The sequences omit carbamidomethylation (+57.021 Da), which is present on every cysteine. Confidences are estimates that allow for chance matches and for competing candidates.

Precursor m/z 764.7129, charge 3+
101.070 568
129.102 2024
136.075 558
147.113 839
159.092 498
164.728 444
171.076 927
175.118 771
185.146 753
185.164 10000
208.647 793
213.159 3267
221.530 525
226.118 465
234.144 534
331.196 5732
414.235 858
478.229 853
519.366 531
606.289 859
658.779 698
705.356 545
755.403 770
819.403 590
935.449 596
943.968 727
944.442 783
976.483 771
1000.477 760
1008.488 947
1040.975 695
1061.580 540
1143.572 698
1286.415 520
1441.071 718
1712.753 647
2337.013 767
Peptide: VLEDNSALDKM[+15.9949]LQNVQM[+15.9949]PSK (confidence 0.90)
Modifications: oxidation on M11 and oxidation on M17
Mass error: +1.4 ppm
Intensity explained: 65%
Cleavages seen: 8 of 19
Taxon: Homo sapiens
Precursor neutral mass: 2291.117 Da
Fragment assignments:
101.070: Imm-Q
129.102: y1-H2O
147.113: y1
185.164: a2
213.159: b2
234.144: y2
331.196: y3
414.235: y4-CH4SO
478.229: y4
606.289: y5
705.356: y6
755.403: y7-CH4SO
819.403: y7
1143.572: y10-CH4SO

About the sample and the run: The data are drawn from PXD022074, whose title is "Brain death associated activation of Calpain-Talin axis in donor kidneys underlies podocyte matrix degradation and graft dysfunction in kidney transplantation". The sample material stems from Homo sapiens. The sample: run type: fraction series; material: kidney cortex biopsy, pooled; fraction: gel slice 04. The digesting enzyme was trypsin. Tandem mass spectra were obtained on Q Exactive HF.